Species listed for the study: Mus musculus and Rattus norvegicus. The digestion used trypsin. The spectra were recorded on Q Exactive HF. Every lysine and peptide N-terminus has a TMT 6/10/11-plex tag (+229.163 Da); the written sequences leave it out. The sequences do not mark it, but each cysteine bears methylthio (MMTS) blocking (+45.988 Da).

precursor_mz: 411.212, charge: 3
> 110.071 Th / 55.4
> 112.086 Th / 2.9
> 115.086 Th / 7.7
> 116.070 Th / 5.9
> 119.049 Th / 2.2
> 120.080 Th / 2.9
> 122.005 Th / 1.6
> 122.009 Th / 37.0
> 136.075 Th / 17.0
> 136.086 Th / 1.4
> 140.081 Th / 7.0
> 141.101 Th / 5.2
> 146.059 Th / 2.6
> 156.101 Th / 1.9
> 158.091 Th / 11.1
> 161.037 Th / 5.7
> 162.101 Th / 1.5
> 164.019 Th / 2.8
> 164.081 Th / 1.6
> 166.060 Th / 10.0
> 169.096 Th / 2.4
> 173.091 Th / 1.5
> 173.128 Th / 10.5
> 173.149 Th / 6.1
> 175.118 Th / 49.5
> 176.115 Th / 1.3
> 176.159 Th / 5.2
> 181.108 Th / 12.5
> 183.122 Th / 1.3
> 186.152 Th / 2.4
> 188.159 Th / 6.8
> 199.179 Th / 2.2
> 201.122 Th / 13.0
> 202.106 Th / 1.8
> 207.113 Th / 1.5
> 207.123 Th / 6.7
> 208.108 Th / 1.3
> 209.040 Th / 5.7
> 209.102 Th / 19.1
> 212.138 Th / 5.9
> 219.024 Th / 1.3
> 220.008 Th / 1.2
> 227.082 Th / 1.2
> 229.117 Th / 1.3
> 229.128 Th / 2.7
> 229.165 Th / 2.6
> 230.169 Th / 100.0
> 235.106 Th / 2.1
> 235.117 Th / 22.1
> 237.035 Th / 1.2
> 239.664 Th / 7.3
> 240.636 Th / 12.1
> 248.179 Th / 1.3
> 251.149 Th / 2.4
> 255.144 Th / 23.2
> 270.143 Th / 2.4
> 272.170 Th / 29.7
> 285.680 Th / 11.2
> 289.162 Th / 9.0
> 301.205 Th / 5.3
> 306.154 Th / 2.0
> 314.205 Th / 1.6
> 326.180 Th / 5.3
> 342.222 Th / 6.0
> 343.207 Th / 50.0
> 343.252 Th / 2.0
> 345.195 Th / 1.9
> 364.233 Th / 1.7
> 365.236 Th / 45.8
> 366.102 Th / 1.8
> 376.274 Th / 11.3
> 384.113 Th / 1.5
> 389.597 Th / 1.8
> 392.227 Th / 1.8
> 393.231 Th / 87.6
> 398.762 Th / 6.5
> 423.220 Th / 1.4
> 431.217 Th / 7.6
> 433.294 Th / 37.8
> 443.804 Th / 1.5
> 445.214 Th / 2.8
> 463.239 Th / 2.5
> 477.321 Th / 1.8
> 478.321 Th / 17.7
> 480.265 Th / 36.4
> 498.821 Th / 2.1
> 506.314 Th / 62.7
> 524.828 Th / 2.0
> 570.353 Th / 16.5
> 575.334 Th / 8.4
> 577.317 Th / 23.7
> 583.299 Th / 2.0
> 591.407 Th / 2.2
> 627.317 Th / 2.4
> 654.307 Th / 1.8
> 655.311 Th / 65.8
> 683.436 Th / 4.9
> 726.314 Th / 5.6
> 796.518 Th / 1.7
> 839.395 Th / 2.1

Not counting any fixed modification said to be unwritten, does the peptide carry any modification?
No, none.

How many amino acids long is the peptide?
A total of 8 residues.

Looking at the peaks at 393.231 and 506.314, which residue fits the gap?
For a gap of 113.083, the match is leucine or isoleucine (L/I), with residue mass 113.084.

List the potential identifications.
YICPHAPR [99%]

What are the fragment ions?
imm(H) = 110.071, imm(R-NH3) = 112.086, imm(Y) = 136.075, int(AP-CO) = 141.101, y1-NH3 = 158.091, int(AP) = 169.096, y1 = 175.118, int(HA-CO) = 181.108, int(PH-CO) = 207.123, int(HA) = 209.102, whole tag = 230.169, int(PH) = 235.117, y4 2+ = 240.636, y2-NH3 = 255.144, y2 = 272.170, y5 2+ = 289.162, int(PHA) = 306.154, y3-NH3 = 326.180, y3 = 343.207, a1 = 365.236, int(CPH) = 384.113, b1 = 393.231, b5 2+ = 445.214, y4-NH3 = 463.239, a2 = 478.321, y4 = 480.265, b2 = 506.314, y5 = 577.317, a3 = 627.317, b3 = 655.311, y6 = 726.314, y7 = 839.395

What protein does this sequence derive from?
Acyl-protein thioesterase 2 (Lypla2, Q9WTL7, Mus musculus), residues 54 to 61; it is shared, with other genes numbering 1.

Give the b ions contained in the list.
b1, b2, b3 and b5.

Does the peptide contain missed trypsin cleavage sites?
None present.

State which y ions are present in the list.
y1, y2, y3, y4, y5, y6 and y7.